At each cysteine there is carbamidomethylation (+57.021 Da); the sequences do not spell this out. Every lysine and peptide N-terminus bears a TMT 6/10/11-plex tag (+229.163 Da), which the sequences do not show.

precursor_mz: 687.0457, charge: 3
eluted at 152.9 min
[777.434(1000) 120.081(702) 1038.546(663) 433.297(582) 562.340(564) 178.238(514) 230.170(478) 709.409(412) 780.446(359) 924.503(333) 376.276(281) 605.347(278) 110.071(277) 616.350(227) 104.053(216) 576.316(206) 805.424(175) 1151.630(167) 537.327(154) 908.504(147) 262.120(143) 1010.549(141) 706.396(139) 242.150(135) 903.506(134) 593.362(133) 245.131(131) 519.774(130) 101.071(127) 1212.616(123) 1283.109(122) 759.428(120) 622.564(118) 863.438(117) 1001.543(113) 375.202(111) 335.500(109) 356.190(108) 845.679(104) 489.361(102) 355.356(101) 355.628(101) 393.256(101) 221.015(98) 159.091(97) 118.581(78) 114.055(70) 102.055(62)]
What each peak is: 376.276 (y1) | 433.297 (y2) | 562.340 (y3) | 709.409 (y4) | 780.446 (y5) | 908.504 (y6) | 605.347 (b3) | 706.396 (b4) | 777.434 (b5) | 924.503 (b6) | 1038.546 (b7) | 1151.630 (b8) | 759.428 (b5-H2O) | 1010.549 (a7) | 242.150 (int LQ) | 262.120 (int FN) | 375.202 (int FNL) | 101.071 (imm. Q) | 102.055 (imm. E) | 120.081 (imm. F) | 230.170 (whole tag)
Proposed sequence: FLDTAFNLQAFEGK (confidence 0.99)
Formula: C91[13C]8H149N19[15N]2O26 | Calculated mass: 2058.1192 Da | Error: -1.9 ppm | Explained intensity: 64% | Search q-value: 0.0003 | Neutral mass: 2058.115 Da

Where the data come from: This one is from Felis catus. Sample details: material: kidney medulla. The digestion used trypsin. Instrument: Orbitrap Fusion Lumos.